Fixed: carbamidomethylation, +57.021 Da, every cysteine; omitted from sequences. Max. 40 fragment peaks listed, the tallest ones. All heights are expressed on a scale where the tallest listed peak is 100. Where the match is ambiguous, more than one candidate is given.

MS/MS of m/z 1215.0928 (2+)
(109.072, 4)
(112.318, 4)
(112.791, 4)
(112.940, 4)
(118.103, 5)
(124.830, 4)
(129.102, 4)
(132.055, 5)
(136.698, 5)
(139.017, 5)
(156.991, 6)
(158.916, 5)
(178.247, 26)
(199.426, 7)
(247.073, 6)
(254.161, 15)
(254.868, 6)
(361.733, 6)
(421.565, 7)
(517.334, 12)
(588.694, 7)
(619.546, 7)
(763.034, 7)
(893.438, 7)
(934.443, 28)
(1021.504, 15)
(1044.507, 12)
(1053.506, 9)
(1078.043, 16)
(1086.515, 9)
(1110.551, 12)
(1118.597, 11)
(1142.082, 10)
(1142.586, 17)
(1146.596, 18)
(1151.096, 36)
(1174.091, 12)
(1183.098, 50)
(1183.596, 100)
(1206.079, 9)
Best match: RPGLMYTDLVM(ox)KDM(ox)NDKEIK
Estimated confidence: 90%
Alternative assignments: n/a
Mods: oxidation on M11 and oxidation on M14; Elemental formula: C103H173N27O34S3; Theoretical neutral mass: 2428.1800 Da; Intensity explained: 48%; Observed mass: 2428.171 Da
Labelled peaks:
ion	m/z
y1-H2O	129.102
b2	254.161
y4	517.334
y7	893.438
b8	934.443
a10	1118.597
b10	1146.596
precursor-CH4SO++	1183.098
precursor-CH4SO++ isotope	1183.596
precursor-H2O++	1206.079

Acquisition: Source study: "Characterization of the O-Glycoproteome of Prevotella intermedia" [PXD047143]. The material is from Prevotella intermedia ATCC 25611 = DSM 20706. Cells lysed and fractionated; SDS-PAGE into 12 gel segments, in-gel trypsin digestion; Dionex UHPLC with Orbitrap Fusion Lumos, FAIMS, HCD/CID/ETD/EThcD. Recorded for this sample: strain: ATCC 25611. Cleavage enzyme: trypsin. The experiment used Orbitrap Fusion Lumos as its mass spectrometer.